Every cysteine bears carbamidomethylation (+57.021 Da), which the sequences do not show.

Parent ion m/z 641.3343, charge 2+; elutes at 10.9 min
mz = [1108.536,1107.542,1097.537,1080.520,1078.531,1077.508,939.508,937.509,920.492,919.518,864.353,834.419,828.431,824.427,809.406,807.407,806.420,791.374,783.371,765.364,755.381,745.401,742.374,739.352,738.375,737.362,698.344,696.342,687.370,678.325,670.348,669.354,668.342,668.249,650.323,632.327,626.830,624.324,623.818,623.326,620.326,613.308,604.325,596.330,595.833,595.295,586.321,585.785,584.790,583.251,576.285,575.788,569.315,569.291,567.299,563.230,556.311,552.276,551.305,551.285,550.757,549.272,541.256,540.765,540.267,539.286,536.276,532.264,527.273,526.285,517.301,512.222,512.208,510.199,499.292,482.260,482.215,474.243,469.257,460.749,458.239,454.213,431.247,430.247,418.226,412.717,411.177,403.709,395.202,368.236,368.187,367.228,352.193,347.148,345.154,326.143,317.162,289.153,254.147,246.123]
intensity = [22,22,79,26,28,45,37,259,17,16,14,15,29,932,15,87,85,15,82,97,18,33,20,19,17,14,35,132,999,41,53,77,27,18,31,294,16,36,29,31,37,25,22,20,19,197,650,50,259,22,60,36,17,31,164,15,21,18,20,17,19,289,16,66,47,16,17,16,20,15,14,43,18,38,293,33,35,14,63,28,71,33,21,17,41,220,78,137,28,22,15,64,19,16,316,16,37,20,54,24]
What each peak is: y4 = 499.292, y5 +S = 586.321, y6 +T = 687.370, y7 +H = 824.427, y7^2 = 412.717, y8 +I = 937.509, y8^2 = 469.257, y9 +C = 1097.537, y9^2 = 549.272, y10^2 +A = 584.790, b3 +LAC = 345.154, b4 +I = 458.239, b5 +H = 595.295, b6 +T = 696.342, b7 +S = 783.371, b10 +PIN = 1107.542, y4-17 = 482.260, y5-17 = 569.291, y6-18 = 669.354, y6-17 = 670.348, y7-18 = 806.420, y7-17 = 807.407, y7-18^2 = 403.709, y8-17^2 = 460.749, y9-17 = 1080.520, y9-18^2 = 540.267, y10-18^2 = 575.788, b6-18 = 678.325, b7-18 = 765.364, a3 = 317.162, a5 = 567.299, a6 = 668.342, a7 = 755.381, p-18^2 = 632.327, internal HTS = 326.143, internal IHT = 352.193, internal CIH = 411.177, internal ACIH = 482.215, internal CIHT = 512.222, b10 M+1 = 1108.536
Best match: LACIHTSPINR (medium); or LACIHTSPLNR (very low)
Mass alone cannot separate the I and L versions.
Measured neutral mass: 1280.654 Da

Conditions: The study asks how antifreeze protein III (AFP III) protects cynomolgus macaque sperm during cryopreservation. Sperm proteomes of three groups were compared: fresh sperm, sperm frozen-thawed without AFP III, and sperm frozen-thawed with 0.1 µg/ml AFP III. Experimental condition: organism: Macaca fascicularis; material: sperm. Digestion of the proteins employed trypsin. Recorded on timsTOF Pro.